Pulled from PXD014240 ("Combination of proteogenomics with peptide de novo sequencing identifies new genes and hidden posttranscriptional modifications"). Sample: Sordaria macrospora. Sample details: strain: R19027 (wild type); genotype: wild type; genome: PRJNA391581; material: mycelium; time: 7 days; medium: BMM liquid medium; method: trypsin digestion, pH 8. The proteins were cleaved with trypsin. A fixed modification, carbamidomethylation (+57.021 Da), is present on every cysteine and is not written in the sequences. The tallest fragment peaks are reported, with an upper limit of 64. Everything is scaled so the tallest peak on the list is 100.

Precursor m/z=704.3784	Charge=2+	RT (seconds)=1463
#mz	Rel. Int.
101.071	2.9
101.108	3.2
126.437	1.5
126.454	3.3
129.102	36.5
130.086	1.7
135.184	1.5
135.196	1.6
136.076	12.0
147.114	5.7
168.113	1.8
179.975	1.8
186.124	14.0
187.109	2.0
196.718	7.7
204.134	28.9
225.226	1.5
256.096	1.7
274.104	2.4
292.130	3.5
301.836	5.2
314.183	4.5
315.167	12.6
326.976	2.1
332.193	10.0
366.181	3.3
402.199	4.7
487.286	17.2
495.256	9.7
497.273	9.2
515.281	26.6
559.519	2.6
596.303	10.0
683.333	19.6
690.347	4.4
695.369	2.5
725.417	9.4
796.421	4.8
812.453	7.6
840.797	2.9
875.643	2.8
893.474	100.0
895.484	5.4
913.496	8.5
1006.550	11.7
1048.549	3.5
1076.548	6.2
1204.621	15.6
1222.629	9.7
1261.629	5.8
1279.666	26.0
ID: KGSELPLSTYQGK
Est. probability: 0.99
Mods: none
Calculated monoisotopic mass: 1406.7405 Da
Mass error: +1.2 ppm
Explained intensity: 91%
Bond coverage: 11 of 12
Species: Sordaria macrospora
Order not fixed by the main ion series: S3-E4
Assignments:
| m/z | ion |
|---|---|
| 893.474 | y_8 |
| 129.102 | y_1-H2O |
| 204.134 | y_2 |
| 515.281 | b_5 |
| 1279.666 | y_12 |
| 683.333 | y_6 |
| 487.286 | a_5 |
| 1204.621 | b_11 |
| 186.124 | b_2 |
| 315.167 | y_3-NH3 |
| 136.076 | Imm-Y |
| 1006.550 | y_9 |
| 332.193 | y_3 |
| 596.303 | y_5 |
| 495.256 | y_4 |
| 1222.629 | y_11 |
| 725.417 | b_7 |
| 497.273 | b_5-H2O |
| 913.496 | b_9 |
| 812.453 | b_8 |
| 1076.548 | b_10 |
| 1261.629 | b_12 |
| 147.114 | y_1 |
| 895.484 | b_9-H2O |
| 796.421 | y_7 |
| 402.199 | b_4 |
| 314.183 | y_3-H2O |
| 690.347 | PLSTYQ internal |
| 292.130 | YQ internal |
| 101.108 | a_1 |
| 101.071 | Imm-Q |
| 695.369 | precursor-H2O^2+ |
| 274.104 | GSE internal |
| 187.109 | y_2-NH3 |
| 168.113 | b_2-H2O |
| 130.086 | y_1-NH3 |